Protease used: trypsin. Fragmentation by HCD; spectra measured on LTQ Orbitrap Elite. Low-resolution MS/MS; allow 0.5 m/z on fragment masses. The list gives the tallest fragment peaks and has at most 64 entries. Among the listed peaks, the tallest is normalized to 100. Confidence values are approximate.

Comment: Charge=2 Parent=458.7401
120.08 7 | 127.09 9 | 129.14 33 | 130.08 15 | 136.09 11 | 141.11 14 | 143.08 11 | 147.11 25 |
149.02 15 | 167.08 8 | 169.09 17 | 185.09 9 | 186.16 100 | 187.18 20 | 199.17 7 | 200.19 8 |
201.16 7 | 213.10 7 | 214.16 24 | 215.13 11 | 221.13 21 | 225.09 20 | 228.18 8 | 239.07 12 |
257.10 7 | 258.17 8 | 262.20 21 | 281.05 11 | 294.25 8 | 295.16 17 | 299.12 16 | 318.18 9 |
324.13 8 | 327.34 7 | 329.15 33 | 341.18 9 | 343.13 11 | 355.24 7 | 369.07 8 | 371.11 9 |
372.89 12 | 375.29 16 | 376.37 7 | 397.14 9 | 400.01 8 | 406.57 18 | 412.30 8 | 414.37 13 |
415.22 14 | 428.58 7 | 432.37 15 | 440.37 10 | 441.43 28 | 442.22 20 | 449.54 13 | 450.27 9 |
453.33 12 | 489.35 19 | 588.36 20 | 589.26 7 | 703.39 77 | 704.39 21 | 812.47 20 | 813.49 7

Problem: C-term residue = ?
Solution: That is lysine (K).

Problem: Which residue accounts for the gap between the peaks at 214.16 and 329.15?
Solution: They sit 114.99 apart, and that matches aspartate (D) (residue mass 115.03).

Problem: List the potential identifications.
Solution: NVDVNIDK, near certain, 99%

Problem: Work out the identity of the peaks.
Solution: y1-H2O+ (129.14), y1+ (147.11), a2+ (186.16), b2+ (214.16), y2+ (262.20), b3+ (329.15), y3+ (375.29), y4+ (489.35), y5+ (588.36), y5+ isotope (589.26), y6+ (703.39), y6+ isotope (704.39)

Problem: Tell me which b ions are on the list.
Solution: b2 and b3.

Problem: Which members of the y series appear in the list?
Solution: y1, y2, y3, y4, y5 and y6.

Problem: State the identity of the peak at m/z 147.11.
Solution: That peak, m/z 147.11, is y1+: the last residue (K), charge 1+.

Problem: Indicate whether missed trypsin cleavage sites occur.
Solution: Zero missed sites.